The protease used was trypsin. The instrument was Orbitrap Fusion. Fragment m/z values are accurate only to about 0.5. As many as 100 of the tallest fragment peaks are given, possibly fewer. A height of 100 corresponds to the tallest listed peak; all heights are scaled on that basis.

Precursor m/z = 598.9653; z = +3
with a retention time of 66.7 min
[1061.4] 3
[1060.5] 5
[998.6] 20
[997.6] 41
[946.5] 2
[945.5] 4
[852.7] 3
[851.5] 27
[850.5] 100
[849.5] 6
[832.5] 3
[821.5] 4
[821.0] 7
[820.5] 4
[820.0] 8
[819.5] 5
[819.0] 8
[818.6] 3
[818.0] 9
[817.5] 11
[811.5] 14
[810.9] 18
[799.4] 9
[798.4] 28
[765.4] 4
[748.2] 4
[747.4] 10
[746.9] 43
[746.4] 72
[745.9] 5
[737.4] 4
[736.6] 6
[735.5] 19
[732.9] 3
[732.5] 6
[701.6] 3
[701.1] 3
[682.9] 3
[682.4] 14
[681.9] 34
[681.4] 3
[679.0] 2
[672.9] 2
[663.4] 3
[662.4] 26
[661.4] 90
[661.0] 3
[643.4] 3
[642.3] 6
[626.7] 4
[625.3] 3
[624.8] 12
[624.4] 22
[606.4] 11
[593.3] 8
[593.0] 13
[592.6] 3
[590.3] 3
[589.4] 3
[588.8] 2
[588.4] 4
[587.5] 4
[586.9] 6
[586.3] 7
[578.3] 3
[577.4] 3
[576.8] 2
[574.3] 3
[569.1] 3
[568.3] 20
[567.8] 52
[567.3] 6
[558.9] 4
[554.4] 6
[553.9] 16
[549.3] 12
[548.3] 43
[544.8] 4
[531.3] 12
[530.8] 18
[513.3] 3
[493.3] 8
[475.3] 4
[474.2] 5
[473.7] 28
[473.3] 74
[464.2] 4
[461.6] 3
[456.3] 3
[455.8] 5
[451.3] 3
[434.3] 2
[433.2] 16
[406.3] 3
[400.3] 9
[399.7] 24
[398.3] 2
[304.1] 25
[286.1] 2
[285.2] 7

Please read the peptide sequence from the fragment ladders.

Precursor m/z 598.9653 at 3+ works out to 1793.874 Da neutral mass.

With water plus a proton (19.018) as the starting point, the y ladder from the C-terminus reads:
y2 304.1: +285.1 = a gap (could be E + R, or V + W, in either order)
y3 433.2: +129.1 = E
y4 548.3: +115.1 = D
y5 661.4: +113.1 = L/I
y6 798.4: +137.0 = H
y7 945.5: +147.1 = F
y8 1060.5: +115.0 = D
Remainder from the last y ion to MH+: 734.4 = a gap, left open

We read the b series from the N-terminus, starting from a proton (1.007):
b1 406.3: +405.3 = T with the terminal +304.21
b2 493.3: +87.0 = S
b3 606.4: +113.1 = L/I
b4 735.5: +129.1 = E
b5 850.5: +115.0 = D
b6 997.6: +147.1 = F

What the steps support is [TMTpro]-TSLEDFHLDE{285.1}; they leave the rest open. Leu and Ile weigh the same, so both are written L.

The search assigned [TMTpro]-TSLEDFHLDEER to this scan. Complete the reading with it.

- ER: calculated 285.144, observed 285.1
Total: 1793.876 Da calculated, 1793.874 Da from the precursor.

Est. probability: 0.99
Peak labels:
304.1 → y2
399.7 → y6++
406.3 → b1
433.2 → y3
434.3 → y3 iso1
473.3 → y7++
493.3 → b2
530.8 → y8++
548.3 → y4
549.3 → y4 iso1
567.8 → b7++
593.0 → precursor-H2O+++
606.4 → b3
624.4 → b8++
661.4 → y5
662.4 → y5 iso1
681.9 → b9++
735.5 → b4
736.6 → b4 iso1
746.4 → b10++
798.4 → y6
799.4 → y6 iso1
810.9 → b11++
832.5 → b5-H2O
850.5 → b5
851.5 → b5 iso1
945.5 → y7
946.5 → y7 iso1
997.6 → b6
998.6 → b6 iso1
1060.5 → y8
1061.4 → y8 iso1